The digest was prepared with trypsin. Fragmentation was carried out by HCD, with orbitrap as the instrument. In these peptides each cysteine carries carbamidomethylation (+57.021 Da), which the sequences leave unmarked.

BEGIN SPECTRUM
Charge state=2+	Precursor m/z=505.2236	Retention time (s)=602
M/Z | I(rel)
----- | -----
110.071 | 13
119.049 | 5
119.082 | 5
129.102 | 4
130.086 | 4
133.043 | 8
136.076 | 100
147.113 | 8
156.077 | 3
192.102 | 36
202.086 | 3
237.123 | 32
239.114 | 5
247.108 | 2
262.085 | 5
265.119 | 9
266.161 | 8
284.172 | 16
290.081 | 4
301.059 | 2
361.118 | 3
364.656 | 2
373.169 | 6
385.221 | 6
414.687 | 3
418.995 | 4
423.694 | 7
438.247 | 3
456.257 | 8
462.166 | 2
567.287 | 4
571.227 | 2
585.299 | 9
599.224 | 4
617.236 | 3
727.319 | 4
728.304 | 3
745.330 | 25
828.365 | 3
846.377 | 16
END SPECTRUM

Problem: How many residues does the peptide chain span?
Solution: A total of 8 residues.

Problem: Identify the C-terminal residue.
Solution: K, that is, lysine.

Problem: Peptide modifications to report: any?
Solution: No modifications to list.

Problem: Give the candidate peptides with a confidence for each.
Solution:
#1 YTCEATHK (secure)

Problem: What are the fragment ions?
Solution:
| m/z | ion |
|---|---|
| 136.076 | imm(Y) |
| 237.123 | a_2 |
| 745.330 | y_6 |
| 284.172 | y_2 |
| 846.377 | y_7 |
| 110.071 | imm(H) |
| 265.119 | b_2 |
| 585.299 | y_5 |
| 133.043 | imm(C(cam)) |
| 456.257 | y_4 |
| 266.161 | y_2-H2O |
| 147.113 | y_1 |
| 423.694 | y_7++ |
| 385.221 | y_3 |
| 373.169 | y_6++ |
| 239.114 | internal TH |
| 262.085 | internal TC |
| 567.287 | y_5-H2O |
| 727.319 | y_6-H2O |
| 129.102 | y_1-H2O |
| 130.086 | y_1-NH3 |
| 290.081 | internal CE |
| 828.365 | y_7-H2O |
| 361.118 | internal CEA |
| 728.304 | y_6-NH3 |
| 438.247 | y_4-H2O |
| 414.687 | y_7-H2O++ |
| 247.108 | b_2-H2O |
| 462.166 | internal TCEA |
| 364.656 | y_6-NH3++ |

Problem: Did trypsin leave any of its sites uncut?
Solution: No missed cleavages.

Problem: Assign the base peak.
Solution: The peak at m/z 136.076 is imm(Y): the immonium ion of tyrosine.

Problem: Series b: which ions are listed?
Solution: b2.